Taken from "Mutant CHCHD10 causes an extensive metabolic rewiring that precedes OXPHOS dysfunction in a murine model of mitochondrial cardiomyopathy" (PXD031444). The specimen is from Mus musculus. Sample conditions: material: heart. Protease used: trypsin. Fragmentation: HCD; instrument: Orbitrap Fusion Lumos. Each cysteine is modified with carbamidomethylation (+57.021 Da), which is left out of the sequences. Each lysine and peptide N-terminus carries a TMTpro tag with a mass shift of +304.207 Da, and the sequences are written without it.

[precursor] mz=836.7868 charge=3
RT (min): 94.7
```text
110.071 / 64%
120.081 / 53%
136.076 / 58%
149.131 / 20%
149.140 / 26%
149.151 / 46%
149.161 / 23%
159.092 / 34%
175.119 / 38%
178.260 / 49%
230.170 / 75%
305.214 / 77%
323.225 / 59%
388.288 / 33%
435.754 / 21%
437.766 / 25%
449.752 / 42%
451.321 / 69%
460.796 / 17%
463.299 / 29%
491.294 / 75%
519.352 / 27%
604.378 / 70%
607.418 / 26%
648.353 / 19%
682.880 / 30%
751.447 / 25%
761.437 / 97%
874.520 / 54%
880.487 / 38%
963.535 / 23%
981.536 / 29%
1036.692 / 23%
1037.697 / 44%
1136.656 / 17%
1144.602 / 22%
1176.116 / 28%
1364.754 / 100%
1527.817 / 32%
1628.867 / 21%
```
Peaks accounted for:
120.081  imm. F
136.076  imm. Y
159.092  imm. W
175.119  y(1)
305.214  whole tag
460.796  y(5) 2+
463.299  a(1)
491.294  b(1)
604.378  b(2)
607.418  y(2)
682.880  y(9) 2+
751.447  b(3)
880.487  b(4)
963.535  b(5)-H2O
981.536  b(5)
1136.656  y(7)
1144.602  b(6)
1364.754  y(9)
1527.817  y(10)
1628.867  y(11)
Call: WLFETYPMSELAEKR
Confidence in the match: 99%
Modifications: only the fixed ones | Chemical formula: C104[13C]14H180N22[15N]4O31S | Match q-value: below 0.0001 | From protein: Xin actin-binding repeat-containing protein 1 (Xirp1, O70373) | Taxon: Mus musculus | Measured neutral mass: 2507.339 Da | Residues the ladder does not order: P7-M8, S9-E10, L11-E13
Likely also present: EVDILISTALIPGKK, charge 3, m/z 837.20; its peaks: y(1) 451.321, b(3) 648.353, b(4) 761.437, b(5) 874.520, y(4) 1037.697